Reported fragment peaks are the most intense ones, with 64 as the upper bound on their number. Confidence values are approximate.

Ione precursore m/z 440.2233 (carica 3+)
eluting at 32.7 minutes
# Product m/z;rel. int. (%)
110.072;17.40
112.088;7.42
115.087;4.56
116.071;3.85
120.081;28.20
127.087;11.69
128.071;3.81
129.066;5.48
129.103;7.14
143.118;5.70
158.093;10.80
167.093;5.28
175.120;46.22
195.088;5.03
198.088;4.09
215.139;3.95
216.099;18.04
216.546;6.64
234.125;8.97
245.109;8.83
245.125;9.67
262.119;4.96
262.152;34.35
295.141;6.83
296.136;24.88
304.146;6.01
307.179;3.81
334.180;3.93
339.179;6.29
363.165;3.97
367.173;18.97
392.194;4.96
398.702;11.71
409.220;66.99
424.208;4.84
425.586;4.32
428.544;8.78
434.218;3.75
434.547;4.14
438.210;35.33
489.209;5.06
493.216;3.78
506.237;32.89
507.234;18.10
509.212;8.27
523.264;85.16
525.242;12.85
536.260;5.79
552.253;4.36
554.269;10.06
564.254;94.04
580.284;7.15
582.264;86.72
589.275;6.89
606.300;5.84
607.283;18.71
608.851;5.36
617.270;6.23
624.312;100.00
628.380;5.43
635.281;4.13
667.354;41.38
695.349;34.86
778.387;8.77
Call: [+57.0215]-THAASGITNFSR
Confidence: 50%
Alternatives: TH[+57.0215]AASGITNFSR 25%; other 25%
Precursor neutral mass: 1317.648 Da
What each peak is, assuming the first: 175.120 y1+, 262.152 y2+, 409.220 y3+, 523.264 y4+, 624.312 y5+, 296.136 b2+, 367.173 b3+, 438.210 b4+, 525.242 b5+, 582.264 b6+, 695.349 b7+, 398.702 b8++, 158.093 y1-NH3+, 245.125 y2-NH3+, 392.194 y3-NH3+, 506.237 y4-NH3+, 606.300 y5-H2O+, 607.283 y5-NH3+, 304.146 y5-NH3++, 507.234 b5-H2O+, 564.254 b6-H2O+, 778.387 b8-H2O+, 339.179 a3+, 554.269 a6+, 667.354 a7+, 434.218 precursor-H2O+++, 434.547 precursor-NH3+++, 198.088 TN-H2O internal, 215.139 IT internal, 216.099 TN internal, 234.125 NF-CO internal, 262.119 NF internal, 363.165 TNF internal, 110.072 imm. H, 112.088 imm. R-NH3, 120.081 imm. F

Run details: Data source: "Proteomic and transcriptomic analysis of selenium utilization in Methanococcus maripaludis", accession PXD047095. The sample comes from Methanococcus maripaludis. Sample conditions: strain: JJ (DSM 2067); genome: CP026606; material: cells; medium: McSe medium. The peptides result from digestion with trypsin. MS instrument: Q Exactive | fragmentation: HCD.